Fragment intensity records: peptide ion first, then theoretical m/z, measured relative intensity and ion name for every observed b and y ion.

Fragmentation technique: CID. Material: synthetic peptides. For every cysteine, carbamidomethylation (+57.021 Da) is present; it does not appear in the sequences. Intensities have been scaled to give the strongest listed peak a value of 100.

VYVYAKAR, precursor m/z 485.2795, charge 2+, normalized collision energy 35
870.483,5 y7
795.440,2 b7
707.420,93 y6
608.352,100 y5
596.308,3 b5
525.271,2 b4
445.288,43 y4
435.745,54 y7++
374.251,15 y3
362.207,17 b3
354.214,80 y6++
304.679,11 y5++
263.139,67 b2
246.156,7 y2
175.119,5 y1

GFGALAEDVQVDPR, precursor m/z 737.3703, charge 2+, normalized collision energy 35
1299.622,2 b13
1269.643,3 y12
1212.622,2 y11
1202.569,100 b12
1141.585,22 y10
1087.542,61 b11
1028.501,72 y9
988.473,25 b10
957.464,58 y8
860.415,27 b9
828.421,36 y7
761.346,10 b8
713.394,21 y6
708.859,6 y13++
646.320,13 b7
635.325,10 y12++
614.326,39 y5
606.815,6 y11++
571.296,6 y10++
517.277,21 b6
514.754,2 y9++
486.267,14 y4
446.240,16 b5
414.714,2 y7++
387.199,25 y3
333.156,7 b4
272.172,99 y2
262.119,3 b3

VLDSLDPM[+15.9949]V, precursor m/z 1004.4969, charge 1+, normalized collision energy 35
905.428,3 y8
887.418,29 b8
792.344,8 y7
740.383,3 b7
677.317,6 y6
643.330,44 b6
590.285,4 y5
528.303,3 b5
477.201,25 y4
415.219,2 b4
362.174,100 y3
328.187,2 b3

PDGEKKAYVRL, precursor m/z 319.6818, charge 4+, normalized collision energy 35
621.372,2 y5
550.335,5 y4
532.317,2 y9++
494.759,2 b9++
445.224,4 b8++
439.285,8 y7++
399.151,7 b4
393.556,80 y10+++
387.271,34 y3
382.208,40 b10+++
375.237,9 y6++
363.693,4 b7++
355.213,64 y9+++
330.175,4 b9+++
328.174,2 b6++
311.190,4 y5++
297.152,7 b8+++
293.192,10 y7+++
288.203,100 y2
275.671,5 y4++
270.108,5 b3
213.087,12 b2
194.139,1 y3++
132.102,3 y1

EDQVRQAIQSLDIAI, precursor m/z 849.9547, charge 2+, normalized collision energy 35
1383.686,7 b12
1268.659,14 b11
1227.706,2 y11
1155.575,3 b10
1071.604,1 y10
1068.543,18 b9
940.485,20 b8
872.509,3 y8
827.401,10 b7
785.433,7 y14++
784.407,96 b14++
759.425,12 y7
756.363,3 b6
748.889,82 b13++
727.920,30 y13++
692.347,100 b12++
663.891,4 y12++
634.833,5 b11++
631.366,4 y6
628.305,10 b5
578.291,4 b10++
544.334,1 y5
534.775,3 b9++
431.250,2 y4
316.223,2 y3